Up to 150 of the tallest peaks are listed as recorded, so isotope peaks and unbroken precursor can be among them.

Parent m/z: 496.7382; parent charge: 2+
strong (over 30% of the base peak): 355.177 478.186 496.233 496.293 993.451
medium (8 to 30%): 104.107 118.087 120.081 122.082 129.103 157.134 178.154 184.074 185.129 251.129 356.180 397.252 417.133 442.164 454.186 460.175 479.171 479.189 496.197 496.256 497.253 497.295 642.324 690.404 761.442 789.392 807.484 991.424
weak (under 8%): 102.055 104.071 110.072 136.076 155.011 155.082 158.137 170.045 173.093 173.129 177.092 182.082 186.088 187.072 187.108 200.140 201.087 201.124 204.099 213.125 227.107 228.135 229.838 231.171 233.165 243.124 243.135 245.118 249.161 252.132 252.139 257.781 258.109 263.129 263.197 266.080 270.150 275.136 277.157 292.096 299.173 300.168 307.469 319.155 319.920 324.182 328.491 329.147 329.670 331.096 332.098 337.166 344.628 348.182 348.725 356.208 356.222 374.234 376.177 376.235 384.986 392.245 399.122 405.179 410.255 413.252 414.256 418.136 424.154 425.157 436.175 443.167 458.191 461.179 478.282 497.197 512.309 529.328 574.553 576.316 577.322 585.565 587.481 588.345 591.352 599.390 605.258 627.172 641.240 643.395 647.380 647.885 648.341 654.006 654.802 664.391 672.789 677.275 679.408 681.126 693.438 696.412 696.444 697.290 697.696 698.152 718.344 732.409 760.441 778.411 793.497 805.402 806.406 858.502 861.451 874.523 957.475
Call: AEQEFLANA, probability 90%
Elemental formula: C43H65N11O16
Theoretical neutral mass: 991.4611 Da
Error: +0.8 ppm
Explained intensity: 6%
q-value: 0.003
Species: Homo sapiens
Observed mass: 991.462 Da
Fragment assignments: imm E (102.055), imm F (120.081), a2 (173.093), y2-H2O (186.088), y2-NH3 (187.072), b2 (201.087), y2 (204.099), y3-NH3 (258.109), y3 (275.136), b3 (329.147), b4 (458.191), b5 (605.258), b6 (718.344)

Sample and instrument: Taxonomy: Homo sapiens. Experimental condition: strain: HCT116; material: colon cancer cells. The peptides under study were measured in the absence of a protease digestion step. Note that the instrument was Orbitrap Fusion Lumos.